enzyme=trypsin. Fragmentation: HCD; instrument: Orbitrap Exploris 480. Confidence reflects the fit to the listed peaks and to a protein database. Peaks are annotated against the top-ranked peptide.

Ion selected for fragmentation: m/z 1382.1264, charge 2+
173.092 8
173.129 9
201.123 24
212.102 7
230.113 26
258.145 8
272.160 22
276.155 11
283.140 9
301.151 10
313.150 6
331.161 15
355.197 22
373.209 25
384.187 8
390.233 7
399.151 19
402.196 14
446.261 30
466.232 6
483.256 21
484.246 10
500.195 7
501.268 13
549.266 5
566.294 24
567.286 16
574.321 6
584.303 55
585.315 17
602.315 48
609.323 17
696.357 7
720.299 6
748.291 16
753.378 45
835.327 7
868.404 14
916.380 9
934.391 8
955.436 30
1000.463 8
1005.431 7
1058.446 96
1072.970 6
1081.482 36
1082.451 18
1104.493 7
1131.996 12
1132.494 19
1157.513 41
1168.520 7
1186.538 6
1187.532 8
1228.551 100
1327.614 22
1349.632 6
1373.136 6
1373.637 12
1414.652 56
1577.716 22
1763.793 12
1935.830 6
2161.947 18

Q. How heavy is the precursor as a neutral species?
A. 2762.238 Da [(m/z − 1.00728) × 2].

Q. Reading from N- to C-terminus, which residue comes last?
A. Lysine, K.

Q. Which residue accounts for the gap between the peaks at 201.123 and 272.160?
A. Gap of 71.037 observed, consistent with residue mass 71.037 for alanine (A).

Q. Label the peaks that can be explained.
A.
int AT	173.092
a2	173.129
b2	201.123
int TQ-18	212.102
int TQ	230.113
y2-18	258.145
b3	272.160
y2	276.155
int ATQ-18	283.140
int ATQ	301.151
int TQT-18	313.150
int TQT	331.161
b4-18	355.197
b4	373.209
int PEGD	399.151
int ATQT	402.196
y4	446.261
b5-18	483.256
b5	501.268
a6	574.321
b6-18	584.303
b6	602.315
y5	609.323
y6	696.357
int PEGDWY	748.291
y7	753.378
y8	868.404
y9	955.436
b10	1000.463
y10	1058.446
y20^2	1081.482
y21^2	1131.996
y21^2 iso1	1132.494
y11	1157.513
b11-18	1168.520
b11	1186.538
b11 iso1	1187.532
y12	1228.551
y13	1327.614
y14	1414.652
y15	1577.716
y16	1763.793
y18	1935.830
y20	2161.947

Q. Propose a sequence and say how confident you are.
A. SLATQTPEGDWYSVAVCSDGSYGIEK
Conf.: 99%

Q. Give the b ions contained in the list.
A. b2, b3, b4, b5, b6, b10 and b11.

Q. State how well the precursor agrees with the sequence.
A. From the calculated m/z, 1382.1263, an error of 0.0 ppm follows.

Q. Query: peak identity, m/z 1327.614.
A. The ion y13 gives the peak at m/z 1327.614; it corresponds to the last 13 residues (VAVCSDGSYGIEK), charge 1+.

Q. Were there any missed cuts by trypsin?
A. No site was missed.